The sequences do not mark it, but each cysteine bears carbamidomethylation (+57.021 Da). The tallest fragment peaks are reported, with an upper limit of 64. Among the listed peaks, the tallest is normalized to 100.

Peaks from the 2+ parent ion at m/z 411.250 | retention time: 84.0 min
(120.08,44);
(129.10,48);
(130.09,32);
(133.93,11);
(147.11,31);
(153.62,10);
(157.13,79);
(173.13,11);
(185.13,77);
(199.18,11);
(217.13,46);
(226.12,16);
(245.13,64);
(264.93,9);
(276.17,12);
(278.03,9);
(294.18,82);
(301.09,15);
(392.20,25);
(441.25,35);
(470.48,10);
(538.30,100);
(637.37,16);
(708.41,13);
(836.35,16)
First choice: LAVPFFK (confidence 99%)
Modifications: none
Elemental formula: C43H64N8O8
Calculated mass: 820.4847 Da
Explained intensity: 86%
Cleavages seen: 6 of 6
Neutral mass: 820.485 Da
Residues whose order the peaks leave open: none
Assignments:
y4 538.30
y2 294.18
a2 157.13
b2 185.13
internal PF 245.13
y1-H2O 129.10
internal PF-CO 217.13
F immonium 120.08
y3 441.25
y1-NH3 130.09
y1 147.11
internal PFF 392.20
y5 637.37
y6 708.41
y2-H2O 276.17

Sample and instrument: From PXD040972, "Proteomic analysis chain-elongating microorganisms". Sample conditions: organism: Clostridium kluyveri-dominated enrichment culture; material: cell pellet; medium: mineral medium. The protease here was trypsin. Run on Q Exactive, fragmented with HCD.